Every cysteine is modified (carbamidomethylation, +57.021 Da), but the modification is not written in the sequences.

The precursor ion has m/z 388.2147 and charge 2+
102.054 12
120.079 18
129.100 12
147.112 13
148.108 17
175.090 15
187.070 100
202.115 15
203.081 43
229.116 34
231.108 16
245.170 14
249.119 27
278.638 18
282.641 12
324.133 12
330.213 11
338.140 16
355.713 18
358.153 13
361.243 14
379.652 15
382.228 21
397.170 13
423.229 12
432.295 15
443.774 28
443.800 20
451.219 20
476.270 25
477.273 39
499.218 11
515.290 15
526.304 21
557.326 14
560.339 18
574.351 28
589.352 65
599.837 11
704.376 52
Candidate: ADIDLTK (95%)
Explained intensity: 33% | Cleavages seen: 5 of 6 | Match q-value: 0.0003 | Order taken from the database: L5-T6
Matched peaks: 147.112 y1 +K, 361.243 y3 +LT, 476.270 y4 +D, 589.352 y5 +I, 704.376 y6 +D, 187.070 b2 +AD, 129.100 y1-H2O, 397.170 b4-H2O

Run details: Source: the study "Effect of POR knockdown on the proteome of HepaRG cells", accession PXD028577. The sample under study is from Homo sapiens. Experimental condition: strain: HepaRG; material: differentiated HepaRG cells; genotype: vector control. Protease used: trypsin. Run on 6550 iFunnel Q-TOF LC/MS.